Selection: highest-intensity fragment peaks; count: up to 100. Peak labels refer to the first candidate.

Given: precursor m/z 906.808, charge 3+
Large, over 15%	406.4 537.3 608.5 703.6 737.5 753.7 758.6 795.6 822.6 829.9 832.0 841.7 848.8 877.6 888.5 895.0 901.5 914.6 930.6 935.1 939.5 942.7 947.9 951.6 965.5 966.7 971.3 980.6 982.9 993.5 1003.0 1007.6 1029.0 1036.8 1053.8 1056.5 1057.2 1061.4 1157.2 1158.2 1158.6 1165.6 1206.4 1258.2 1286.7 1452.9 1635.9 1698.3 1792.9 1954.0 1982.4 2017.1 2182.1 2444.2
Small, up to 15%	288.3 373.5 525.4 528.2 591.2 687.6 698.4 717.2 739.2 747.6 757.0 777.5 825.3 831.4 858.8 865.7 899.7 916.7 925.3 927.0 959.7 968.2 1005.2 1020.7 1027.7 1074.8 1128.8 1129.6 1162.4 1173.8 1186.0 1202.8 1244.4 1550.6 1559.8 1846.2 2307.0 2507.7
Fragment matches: 406.4 is y4, 537.3 is y5 +M, 608.5 is y6 +A, 737.5 is y7 +E, 965.5 is y9 +DI, 1036.8 is y10 +A, 1165.6 is y11 +E, 895.0 is y17^2, 951.6 is y18^2 +I, 2017.1 is y19 +D, 930.6 is b8, 777.5 is b14^2, 877.6 is b16^2 +EA, 935.1 is b17^2 +D, 1056.5 is b19^2 +IE, 2182.1 is b20 +A, 1157.2 is b21^2 +M, 2444.2 is b22 +M, 1258.2 is b23^2 +A, 1286.7 is b24^2 +G, 942.7 is y18-18^2, 982.9 is b18-18^2, 591.2 is y6-17 or y17-18^3
Assignment: VLVENFDIKPIGEVEADIEAMMAGK (0.99)
Mods: none
Elemental formula: C120H196N28O39S2
Calculated monoisotopic mass: 2717.3656 Da
Matched intensity: 35%
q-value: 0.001
Order taken from the database: V1-F6, K9-V14

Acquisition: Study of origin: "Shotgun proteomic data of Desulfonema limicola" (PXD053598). Source organism: Desulfonema limicola str. Jadebusen. The protein sample was treated with trypsin for digestion. The peptides were measured on Bruker Daltonics amaZon series. Fragment masses are of low resolution, good to about 0.5 m/z.